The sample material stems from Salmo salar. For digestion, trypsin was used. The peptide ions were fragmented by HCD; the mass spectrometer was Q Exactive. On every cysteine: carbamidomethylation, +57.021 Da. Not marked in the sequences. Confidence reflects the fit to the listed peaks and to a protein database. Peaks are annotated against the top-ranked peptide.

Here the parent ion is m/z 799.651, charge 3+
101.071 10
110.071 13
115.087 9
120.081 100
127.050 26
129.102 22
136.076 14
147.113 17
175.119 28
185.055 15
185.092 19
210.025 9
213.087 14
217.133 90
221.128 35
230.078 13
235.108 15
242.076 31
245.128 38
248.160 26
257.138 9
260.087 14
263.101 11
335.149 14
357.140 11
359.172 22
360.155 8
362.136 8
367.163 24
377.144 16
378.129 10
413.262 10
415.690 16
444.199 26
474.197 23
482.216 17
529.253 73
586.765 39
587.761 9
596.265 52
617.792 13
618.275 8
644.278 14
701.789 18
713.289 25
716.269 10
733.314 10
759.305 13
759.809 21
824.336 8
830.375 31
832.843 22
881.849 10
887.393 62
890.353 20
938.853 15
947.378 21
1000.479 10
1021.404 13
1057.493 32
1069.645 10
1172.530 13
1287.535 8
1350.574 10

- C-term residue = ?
  R (arginine).

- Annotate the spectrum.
  110.071,imm H
120.081,imm F
127.050,b2-H2O
175.119,y1
185.092,int DP-CO
213.087,int DP
217.133,int PF-CO
230.078,int ND
235.108,int DF-CO
242.076,b3-H2O
245.128,int PF
260.087,b3
263.101,int DF
335.149,y2
357.140,b4
359.172,int PFN
360.155,int DPF
367.163,y5++
377.144,int FND
378.129,int DFD
415.690,y6++
444.199,y7++
474.197,int DPFN
482.216,y3
529.253,y9++
586.765,y10++
596.265,y4
644.278,y11++
701.789,y12++
713.289,y18+++
733.314,y5
759.305,y13++
759.809,y13++ isotope
824.336,y14-NH3++
830.375,y6
832.843,y14++
881.849,y15-NH3++
887.393,y7
890.353,y15++
938.853,y16-NH3++
947.378,y16++
1000.479,y8
1057.493,y9
1172.530,y10

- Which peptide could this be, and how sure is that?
  #1 GSDPFNDFDDDDGLGPHNFCR	confident